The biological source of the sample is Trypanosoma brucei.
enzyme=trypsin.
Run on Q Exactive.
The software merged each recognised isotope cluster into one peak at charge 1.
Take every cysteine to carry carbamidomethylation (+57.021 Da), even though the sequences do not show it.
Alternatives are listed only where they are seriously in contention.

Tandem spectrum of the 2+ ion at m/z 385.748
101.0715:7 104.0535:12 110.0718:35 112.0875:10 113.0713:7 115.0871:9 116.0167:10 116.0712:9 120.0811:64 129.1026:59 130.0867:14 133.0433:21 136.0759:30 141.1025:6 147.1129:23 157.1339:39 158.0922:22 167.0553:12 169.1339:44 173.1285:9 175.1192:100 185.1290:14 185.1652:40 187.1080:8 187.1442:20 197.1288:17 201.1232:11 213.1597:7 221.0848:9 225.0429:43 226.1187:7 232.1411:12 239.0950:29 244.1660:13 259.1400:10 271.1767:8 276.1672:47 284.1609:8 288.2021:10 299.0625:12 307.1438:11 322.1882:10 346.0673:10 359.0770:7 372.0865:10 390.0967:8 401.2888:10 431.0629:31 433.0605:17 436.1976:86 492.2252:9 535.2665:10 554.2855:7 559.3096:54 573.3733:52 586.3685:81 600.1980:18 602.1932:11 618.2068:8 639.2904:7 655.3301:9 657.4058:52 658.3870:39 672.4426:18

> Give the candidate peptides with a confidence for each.
LAGQLLR (prob. 0.95)

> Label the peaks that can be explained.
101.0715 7 immonium Q
104.0535 12 unknown
110.0718 35 unknown
112.0875 10 immonium R-17
113.0713 7 unknown
115.0871 9 unknown
116.0167 10 unknown
116.0712 9 unknown
120.0811 64 unknown
129.1026 59 unknown
130.0867 14 unknown
133.0433 21 unknown
136.0759 30 unknown
141.1025 6 unknown
147.1129 23 unknown
157.1339 39 a2
158.0922 22 y1-17
167.0553 12 unknown
169.1339 44 unknown
173.1285 9 unknown
175.1192 100 y1
185.1290 14 b2
185.1652 40 unknown
187.1080 8 unknown
187.1442 20 unknown
197.1288 17 unknown
201.1232 11 unknown
213.1597 7 unknown
221.0848 9 unknown
225.0429 43 unknown
226.1187 7 unknown
232.1411 12 unknown
239.0950 29 unknown
244.1660 13 unknown
259.1400 10 unknown
271.1767 8 y2-17
276.1672 47 unknown
284.1609 8 unknown
288.2021 10 y2
299.0625 12 unknown
307.1438 11 unknown
322.1882 10 unknown
346.0673 10 unknown
359.0770 7 unknown
372.0865 10 unknown
390.0967 8 unknown
401.2888 10 y3
431.0629 31 unknown
433.0605 17 unknown
436.1976 86 unknown
492.2252 9 unknown
535.2665 10 unknown
554.2855 7 unknown
559.3096 54 unknown
573.3733 52 unknown
586.3685 81 y5
600.1980 18 unknown
602.1932 11 unknown
618.2068 8 unknown
639.2904 7 unknown
655.3301 9 unknown
657.4058 52 y6
658.3870 39 unknown
672.4426 18 unknown

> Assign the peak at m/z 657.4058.
m/z 657.4058, ion y6, the last 6 residues (AGQLLR), charge 1+.

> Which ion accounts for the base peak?
The ion y1 accounts for m/z 175.1192: the last residue (R), charge 1+.

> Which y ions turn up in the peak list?
y1, y2, y3, y5 and y6.